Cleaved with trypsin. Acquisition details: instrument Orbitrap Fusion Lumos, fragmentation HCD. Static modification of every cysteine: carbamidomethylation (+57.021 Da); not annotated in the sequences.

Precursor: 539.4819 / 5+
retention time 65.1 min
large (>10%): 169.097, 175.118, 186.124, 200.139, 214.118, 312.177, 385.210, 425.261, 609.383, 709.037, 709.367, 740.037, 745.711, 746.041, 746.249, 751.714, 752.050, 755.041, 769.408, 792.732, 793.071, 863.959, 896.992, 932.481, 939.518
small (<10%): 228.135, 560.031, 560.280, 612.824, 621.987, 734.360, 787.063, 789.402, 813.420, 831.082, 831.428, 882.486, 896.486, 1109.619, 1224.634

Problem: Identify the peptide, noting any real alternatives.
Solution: NVNIQNFHTSWKDGLGLCALIHR
Posterior probability: 99%
Also possible: nothing close

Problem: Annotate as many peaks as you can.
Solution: 175.118 y_1 | 186.124 a_2 | 200.139 int(NI-CO) | 214.118 b_2 | 228.135 int(NI) | 312.177 y_2 | 385.210 y_6 2+ | 425.261 y_3 | 609.383 y_5 | 612.824 y_11 2+ | 621.987 y_16 3+ | 709.037 y_18 3+ | 709.367 y_18 3+ isotope | 751.714 y_19 3+ | 752.050 y_19 3+ isotope | 769.408 y_6 | 789.402 y_20 3+ | 813.420 y_14 2+ | 863.959 y_15 2+ | 882.486 y_7 | 932.481 y_16 2+ | 939.518 y_8 | 1109.619 y_10 | 1224.634 y_11

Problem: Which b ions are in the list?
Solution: b2.